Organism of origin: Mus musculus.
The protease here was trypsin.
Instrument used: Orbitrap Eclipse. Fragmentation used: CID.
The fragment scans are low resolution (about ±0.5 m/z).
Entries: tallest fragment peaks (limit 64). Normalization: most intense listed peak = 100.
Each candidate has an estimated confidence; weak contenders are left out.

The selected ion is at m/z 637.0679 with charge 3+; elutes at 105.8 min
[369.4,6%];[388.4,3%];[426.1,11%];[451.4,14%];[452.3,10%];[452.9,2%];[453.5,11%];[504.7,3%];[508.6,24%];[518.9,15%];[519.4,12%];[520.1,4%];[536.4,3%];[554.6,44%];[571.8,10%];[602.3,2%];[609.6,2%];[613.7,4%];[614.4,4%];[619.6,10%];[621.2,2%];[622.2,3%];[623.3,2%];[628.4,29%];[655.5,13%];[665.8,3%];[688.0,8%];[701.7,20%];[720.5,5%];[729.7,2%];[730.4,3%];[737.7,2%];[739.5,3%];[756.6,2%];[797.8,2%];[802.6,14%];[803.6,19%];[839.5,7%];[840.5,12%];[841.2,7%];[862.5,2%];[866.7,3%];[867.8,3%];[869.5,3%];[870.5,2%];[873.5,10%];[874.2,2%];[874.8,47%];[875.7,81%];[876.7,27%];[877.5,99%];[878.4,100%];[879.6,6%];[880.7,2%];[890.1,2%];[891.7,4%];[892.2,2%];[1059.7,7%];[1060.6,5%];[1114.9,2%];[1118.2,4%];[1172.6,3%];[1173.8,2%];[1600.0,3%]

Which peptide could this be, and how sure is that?
(tmtpro)-K(tmtpro)IWAFFGK(tmtpro) - near certain

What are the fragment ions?
y1 +K(tmtpro) 451.4 | y2 +G 508.6 | y3 +F 655.5 | y4 +F 802.6 | y5 +A 873.5 | y6 +W 1059.7 | y7 +I 1172.6 | b1 +(tmtpro)-K(tmtpro) 737.7 | b1^2 369.4 | b2^2 +I 426.1 | b3^2 +W 518.9 | b4^2 +A 554.6 | b6^2 +FF 701.7 | y6 13C 1060.6 | y7 13C 1173.8

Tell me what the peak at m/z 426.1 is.
m/z 426.1, ion b2^2, the first 2 residues (KI), charge 2+.

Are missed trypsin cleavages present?
It contains 1, located after K1.